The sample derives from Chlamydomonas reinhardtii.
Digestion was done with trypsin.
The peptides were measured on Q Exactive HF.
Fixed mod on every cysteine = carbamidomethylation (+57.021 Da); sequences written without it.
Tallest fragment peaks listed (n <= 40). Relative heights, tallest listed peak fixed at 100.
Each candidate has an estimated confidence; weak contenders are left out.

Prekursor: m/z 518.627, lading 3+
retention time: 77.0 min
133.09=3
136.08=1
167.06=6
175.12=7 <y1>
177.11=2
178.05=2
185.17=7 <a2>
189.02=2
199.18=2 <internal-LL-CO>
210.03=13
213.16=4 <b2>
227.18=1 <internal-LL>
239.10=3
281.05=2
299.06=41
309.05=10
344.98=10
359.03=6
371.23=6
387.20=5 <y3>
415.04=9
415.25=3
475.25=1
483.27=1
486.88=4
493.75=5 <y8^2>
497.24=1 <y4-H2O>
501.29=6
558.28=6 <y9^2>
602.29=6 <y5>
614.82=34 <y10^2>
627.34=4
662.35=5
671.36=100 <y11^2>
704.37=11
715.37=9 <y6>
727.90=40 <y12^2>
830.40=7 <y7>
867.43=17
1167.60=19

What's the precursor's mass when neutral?
1552.859 Da, from (m/z − 1.00728) × 3.

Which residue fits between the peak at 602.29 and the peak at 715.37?
The gap equals 113.08 and corresponds to leucine or isoleucine (L/I), which has a residue mass of 113.08.

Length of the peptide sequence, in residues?
Its length is 13 residues.

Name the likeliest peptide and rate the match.
VLLLERDLSQPDR
Match probability: 99%
Competing matches: none in contention

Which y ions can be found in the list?
y1, y3, y5, y6, y7, y8, y9, y10, y11 and y12.

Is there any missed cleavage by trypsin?
1, C-terminal to R6.

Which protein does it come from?
Squalene monooxygenase (CHLRE_17g734644v5, A0A2K3CR99), residues 57 to 69.